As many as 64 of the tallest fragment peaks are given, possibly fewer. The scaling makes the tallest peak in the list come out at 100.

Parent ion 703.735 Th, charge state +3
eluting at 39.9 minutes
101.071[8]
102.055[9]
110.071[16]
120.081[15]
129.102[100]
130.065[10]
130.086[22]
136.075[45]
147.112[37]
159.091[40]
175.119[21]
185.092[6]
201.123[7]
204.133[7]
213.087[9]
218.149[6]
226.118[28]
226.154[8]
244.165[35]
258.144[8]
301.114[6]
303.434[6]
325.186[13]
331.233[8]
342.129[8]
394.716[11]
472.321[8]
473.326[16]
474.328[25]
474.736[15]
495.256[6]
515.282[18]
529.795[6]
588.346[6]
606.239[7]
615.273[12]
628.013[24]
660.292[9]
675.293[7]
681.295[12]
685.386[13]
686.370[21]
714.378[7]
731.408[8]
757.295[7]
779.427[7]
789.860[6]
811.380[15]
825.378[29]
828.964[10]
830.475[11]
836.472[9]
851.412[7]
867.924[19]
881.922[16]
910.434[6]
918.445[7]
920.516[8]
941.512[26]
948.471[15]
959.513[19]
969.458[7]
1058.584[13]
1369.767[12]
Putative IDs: no confident match
Neutral mass: 2108.183 Da

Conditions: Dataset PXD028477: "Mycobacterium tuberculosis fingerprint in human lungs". The study covers Homo sapiens and Mycobacterium tuberculosis H37Rv. Experimental condition: material: exhaled breath condensate; extract: total protein, trypsin digest. Proteolysis: trypsin. Recorded on Q Exactive HF-X.